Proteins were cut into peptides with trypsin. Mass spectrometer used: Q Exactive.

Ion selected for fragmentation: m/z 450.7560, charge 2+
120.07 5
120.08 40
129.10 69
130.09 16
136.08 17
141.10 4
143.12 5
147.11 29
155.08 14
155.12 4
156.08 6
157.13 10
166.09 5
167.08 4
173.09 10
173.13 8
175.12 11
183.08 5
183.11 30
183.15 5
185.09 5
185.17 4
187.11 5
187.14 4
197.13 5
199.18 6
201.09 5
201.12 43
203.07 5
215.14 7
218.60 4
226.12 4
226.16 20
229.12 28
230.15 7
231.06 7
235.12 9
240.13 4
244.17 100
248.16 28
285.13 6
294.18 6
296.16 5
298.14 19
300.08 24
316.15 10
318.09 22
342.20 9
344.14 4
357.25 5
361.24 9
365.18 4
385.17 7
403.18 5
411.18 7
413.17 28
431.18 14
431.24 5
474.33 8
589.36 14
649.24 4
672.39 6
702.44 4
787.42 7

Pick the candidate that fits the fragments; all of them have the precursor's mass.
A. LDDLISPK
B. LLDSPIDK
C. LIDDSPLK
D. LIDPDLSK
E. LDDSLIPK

It is E, LDDSLIPK.

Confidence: 99%
Fragment assignments:
129.10	y1-H2O
130.09	y1-NH3
147.11	y1
201.12	a2
226.16	y2-H2O
229.12	b2
244.17	y2
300.08	DDS-H2O internal
316.15	a3
318.09	DDS internal
344.14	b3
357.25	y3
403.18	a4
413.17	b4-H2O
431.18	b4
672.39	y6
787.42	y7